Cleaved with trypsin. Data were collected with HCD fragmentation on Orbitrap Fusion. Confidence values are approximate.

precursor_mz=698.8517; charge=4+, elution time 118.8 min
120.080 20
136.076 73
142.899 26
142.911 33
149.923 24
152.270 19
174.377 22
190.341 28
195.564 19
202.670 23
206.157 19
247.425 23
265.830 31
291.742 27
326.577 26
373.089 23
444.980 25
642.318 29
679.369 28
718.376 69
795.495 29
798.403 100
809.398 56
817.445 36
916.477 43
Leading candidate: LRAEGDGVYTLNDEKQWVNTVAGEK
Probability: 90%
Close rivals: n/a
PTMs: none; Precursor error: +0.0 ppm; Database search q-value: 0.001; Neutral mass: 2791.378 Da; Residues whose order the peaks leave open: L1-D6, G7-V8, T10-L11, N12-W17, N19-K25
Ions assigned: [(718.376, "y7"), (817.445, "y8 +V"), (809.398, "y14++"), (916.477, "y16++ +TL"), (642.318, "b6"), (798.403, "b8 +GV"), (136.076, "immonium Y")]